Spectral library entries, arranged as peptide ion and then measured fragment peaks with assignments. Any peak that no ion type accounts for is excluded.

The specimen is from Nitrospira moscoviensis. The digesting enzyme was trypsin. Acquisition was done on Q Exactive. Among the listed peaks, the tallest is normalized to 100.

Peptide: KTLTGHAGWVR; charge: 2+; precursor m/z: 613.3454
BEGIN PEAKS
86.097, 88 = imm L/I
101.108, 33 = a1
110.072, 57 = imm H
175.120, 83 = y1
588.322, 70 = y5
725.377, 49 = y6
782.412, 95 = y7
865.451, 23 = y8-H2O
883.457, 100 = y8
996.529, 77 = y9
1097.570, 59 = y10
END PEAKS
Confidence: 0.99

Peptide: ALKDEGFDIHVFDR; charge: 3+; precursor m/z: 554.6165
BEGIN PEAKS
120.081, 60 = imm F
157.134, 74 = a2
158.092, 12 = y1-NH3
175.119, 100 = y1
177.102, 10 = internal-GF-CO
185.129, 13 = b2
205.098, 8 = internal-GF
209.140, 13 = internal-HV-CO
217.082, 19 = internal-DE-CO
237.136, 13 = internal-HV
242.188, 9 = internal-LK
244.130, 9 = internal-KD
245.077, 21 = internal-DE
251.151, 23 = internal-IH
273.121, 9 = y2-NH3
290.147, 11 = y2
302.098, 19 = internal-DEG
320.126, 13 = internal-GFD
337.175, 47 = y5 2+
393.720, 13 = y6 2+
428.255, 9 = b4
437.216, 59 = y3
449.168, 7 = internal-DEGF
536.285, 80 = y4
608.794, 7 = y10-H2O 2+
673.342, 63 = y5
675.323, 8 = y11 2+
739.356, 6 = y12 2+
786.434, 23 = y6
876.415, 6 = b8
901.452, 24 = y7
1105.542, 13 = y9
END PEAKS
Confidence: 0.99

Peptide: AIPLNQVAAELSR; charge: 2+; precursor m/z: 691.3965
BEGIN PEAKS
101.072, 26 = imm Q
102.056, 9 = imm E
112.088, 9 = imm R-NH3
157.134, 64 = a2
158.093, 9 = y1-NH3
175.119, 59 = y1
185.129, 22 = b2
325.188, 48 = internal-PLN
375.236, 18 = y3
453.247, 31 = internal-PLNQ
504.275, 12 = y4
552.315, 15 = internal-PLNQV
575.317, 25 = y5
599.333, 24 = y11 2+
646.354, 100 = y6
745.422, 56 = y7
873.481, 30 = y8
970.505, 11 = y9-NH3
987.524, 80 = y9
1100.611, 20 = y10
1197.667, 34 = y11
END PEAKS
Confidence: 0.99

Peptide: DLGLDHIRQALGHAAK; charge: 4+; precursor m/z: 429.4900
BEGIN PEAKS
129.103, 28 = y1-H2O
130.087, 19 = y1-NH3
147.113, 19 = y1
200.140, 3 = y2-H2O
201.124, 100 = a2
218.151, 10 = y2
229.118, 9 = b2
266.125, 3 = internal-GHA
286.140, 3 = b3
289.188, 7 = y3
401.236, 4 = y11 3+
476.278, 3 = y9 2+
483.271, 4 = y5
496.285, 3 = y14 3+
532.821, 3 = y10 2+
601.350, 7 = y11 2+
658.862, 8 = y12 2+
END PEAKS
Confidence: 0.99